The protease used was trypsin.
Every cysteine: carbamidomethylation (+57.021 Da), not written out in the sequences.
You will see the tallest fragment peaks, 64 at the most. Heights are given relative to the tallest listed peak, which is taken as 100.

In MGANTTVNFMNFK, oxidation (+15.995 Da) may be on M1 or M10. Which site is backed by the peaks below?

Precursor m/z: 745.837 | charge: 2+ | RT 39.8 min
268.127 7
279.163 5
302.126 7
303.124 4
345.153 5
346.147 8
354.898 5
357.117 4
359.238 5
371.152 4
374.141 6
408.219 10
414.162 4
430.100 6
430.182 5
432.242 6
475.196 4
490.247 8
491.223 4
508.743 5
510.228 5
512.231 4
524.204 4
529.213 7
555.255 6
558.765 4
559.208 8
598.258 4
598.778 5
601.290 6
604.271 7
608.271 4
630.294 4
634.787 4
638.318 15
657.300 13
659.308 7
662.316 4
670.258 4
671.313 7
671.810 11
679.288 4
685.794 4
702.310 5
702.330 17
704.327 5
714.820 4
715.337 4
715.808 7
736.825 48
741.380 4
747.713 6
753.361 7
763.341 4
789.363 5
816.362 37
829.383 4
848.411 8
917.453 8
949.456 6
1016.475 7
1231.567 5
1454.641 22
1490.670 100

The peptide is MGANTTVNFM(+15.99)NFK, with the modification on M10. The ions y5 at 702.330, y6 at 816.362 and y8 at 1016.475 fit M10 and not M1.

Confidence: firm, 99%
Assignments: 408.219: y3 | 555.255: y4 | 702.330: y5 | 816.362: y6 | 1016.475: y8 | 508.743: y8++ | 1231.567: y10 | 374.141: b4 | 475.196: b5 | 789.363: b8 | 671.313: y12-H2O++ | 671.810: y12-NH3++ | 357.117: b4-NH3 | 559.208: b6-NH3 | 657.300: b7-H2O | 736.825: precursor-H2O++ | 1490.670: precursor